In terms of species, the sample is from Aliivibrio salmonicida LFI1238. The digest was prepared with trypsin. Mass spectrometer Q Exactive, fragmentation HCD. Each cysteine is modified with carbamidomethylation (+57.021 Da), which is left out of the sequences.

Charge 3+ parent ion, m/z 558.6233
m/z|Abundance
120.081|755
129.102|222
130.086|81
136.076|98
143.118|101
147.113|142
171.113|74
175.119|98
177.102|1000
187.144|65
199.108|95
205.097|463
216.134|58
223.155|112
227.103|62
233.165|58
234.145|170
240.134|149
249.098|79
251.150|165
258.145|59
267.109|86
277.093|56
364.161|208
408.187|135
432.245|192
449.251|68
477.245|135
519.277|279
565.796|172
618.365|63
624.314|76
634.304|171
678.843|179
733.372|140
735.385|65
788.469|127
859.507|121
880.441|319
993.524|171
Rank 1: GFLPEHLFVDSPTSK
Est. probability: 99%
Other candidates: n/a
PTMs: none
Theoretical neutral mass: 1672.8461 Da
Protein match: Adenosylmethionine-8-amino-7-oxononanoate aminotransferase (bioA, B6ESC8)
Protein's organism: Aliivibrio salmonicida
Precursor neutral mass: 1672.848 Da
Residues whose order the peaks leave open: G1-F2, P4-E5, P12-T13
Peak labels: 120.081 imm F, 129.102 y_1-H2O, 130.086 y_1-NH3, 147.113 y_1, 171.113 int. PT-CO, 177.102 a_2, 199.108 int. PT, 205.097 b_2, 216.134 y_2-H2O, 223.155 int. HL-CO, 227.103 int. PE, 234.145 y_2, 249.098 int. EH-H2O, 251.150 int. HL, 267.109 int. EH, 364.161 int. PEH, 432.245 y_4, 477.245 int. LPEH, 519.277 y_5, 565.796 y_10^2+, 624.314 int. PEHLF, 634.304 y_6, 678.843 y_12^2+, 733.372 y_7, 735.385 y_13^2+, 880.441 y_8, 993.524 y_9